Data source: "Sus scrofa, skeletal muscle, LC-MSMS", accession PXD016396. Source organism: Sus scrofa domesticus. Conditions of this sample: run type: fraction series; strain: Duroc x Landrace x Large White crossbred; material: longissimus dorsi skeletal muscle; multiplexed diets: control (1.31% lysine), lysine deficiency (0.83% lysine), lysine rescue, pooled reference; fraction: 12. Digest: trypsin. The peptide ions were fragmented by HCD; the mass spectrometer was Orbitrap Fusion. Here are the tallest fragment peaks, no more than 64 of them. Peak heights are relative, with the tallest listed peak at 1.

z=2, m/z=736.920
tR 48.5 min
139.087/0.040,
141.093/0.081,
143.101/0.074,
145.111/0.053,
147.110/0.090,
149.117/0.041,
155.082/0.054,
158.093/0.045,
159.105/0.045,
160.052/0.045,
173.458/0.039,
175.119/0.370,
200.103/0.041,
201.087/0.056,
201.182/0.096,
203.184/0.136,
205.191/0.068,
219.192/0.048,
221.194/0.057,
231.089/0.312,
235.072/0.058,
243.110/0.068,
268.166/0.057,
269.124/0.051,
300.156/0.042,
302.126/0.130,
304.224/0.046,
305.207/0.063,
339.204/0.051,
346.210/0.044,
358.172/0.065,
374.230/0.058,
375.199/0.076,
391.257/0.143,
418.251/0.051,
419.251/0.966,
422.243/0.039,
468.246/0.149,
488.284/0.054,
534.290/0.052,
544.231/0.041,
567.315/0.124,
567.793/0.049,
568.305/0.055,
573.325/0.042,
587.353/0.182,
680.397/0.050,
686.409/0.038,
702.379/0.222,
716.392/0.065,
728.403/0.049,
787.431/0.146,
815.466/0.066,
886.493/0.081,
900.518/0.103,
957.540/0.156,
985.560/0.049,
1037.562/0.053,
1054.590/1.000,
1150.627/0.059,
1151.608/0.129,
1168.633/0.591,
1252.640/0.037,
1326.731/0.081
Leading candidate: (+304.21)-NPGLAEVIAER
Certainty: 0.99
Modified residues: an iTRAQ 8-plex tag on the N-terminus | Elemental formula: C57[13C]7H109N18[15N]O20 | Monoisotopic mass: 1471.8301 Da | Intensity explained: 56% | Bond coverage: 9 of 10 | Peptide ends: one end was not made by the enzyme | Order taken from the database: A9-E10
Fragment ions:
139.087/0.040 [unknown],
141.093/0.081 [unknown],
143.101/0.074 [unknown],
145.111/0.053 [unknown],
147.110/0.090 [unknown],
149.117/0.041 [unknown],
155.082/0.054 [internal PG],
158.093/0.045 [y1-NH3+],
159.105/0.045 [unknown],
160.052/0.045 [unknown],
173.458/0.039 [unknown],
175.119/0.370 [y1+],
200.103/0.041 [unknown],
201.087/0.056 [internal AE],
201.182/0.096 [unknown],
203.184/0.136 [unknown],
205.191/0.068 [unknown],
219.192/0.048 [unknown],
221.194/0.057 [unknown],
231.089/0.312 [unknown],
235.072/0.058 [unknown],
243.110/0.068 [unknown],
268.166/0.057 [internal PGL],
269.124/0.051 [unknown],
300.156/0.042 [internal AEV],
302.126/0.130 [unknown],
304.224/0.046 [unknown],
305.207/0.063 [unknown],
339.204/0.051 [internal PGLA],
346.210/0.044 [unknown],
358.172/0.065 [y3-NH3+],
374.230/0.058 [unknown],
375.199/0.076 [y3+],
391.257/0.143 [a1+],
418.251/0.051 [unknown],
419.251/0.966 [b1+],
422.243/0.039 [unknown],
468.246/0.149 [internal PGLAE],
488.284/0.054 [y4+],
534.290/0.052 [unknown],
544.231/0.041 [unknown],
567.315/0.124 [internal PGLAEV],
567.793/0.049 [unknown],
568.305/0.055 [unknown],
573.325/0.042 [b3+],
587.353/0.182 [y5+],
680.397/0.050 [unknown],
686.409/0.038 [b4+],
702.379/0.222 [unknown],
716.392/0.065 [y6+],
728.403/0.049 [parent-NH3++],
787.431/0.146 [y7+],
815.466/0.066 [unknown],
886.493/0.081 [b6+],
900.518/0.103 [y8+],
957.540/0.156 [y9+],
985.560/0.049 [b7+],
1037.562/0.053 [y10-NH3+],
1054.590/1.000 [y10+],
1150.627/0.059 [unknown],
1151.608/0.129 [unknown],
1168.633/0.591 [unknown],
1252.640/0.037 [unknown],
1326.731/0.081 [unknown]